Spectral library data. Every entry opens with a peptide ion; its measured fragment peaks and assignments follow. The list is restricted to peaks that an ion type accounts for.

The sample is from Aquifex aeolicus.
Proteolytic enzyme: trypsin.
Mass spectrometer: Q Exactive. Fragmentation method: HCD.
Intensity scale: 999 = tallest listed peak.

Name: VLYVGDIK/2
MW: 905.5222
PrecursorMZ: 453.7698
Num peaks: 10
185.165 879 a2
213.159 163 b2
235.143 137 internal YV-CO
260.197 407 y2
263.138 130 internal YV
432.246 232 y4
435.190 135 internal YVGD
531.315 319 y5
694.376 999 y6
807.458 158 y7
Certainty: 99%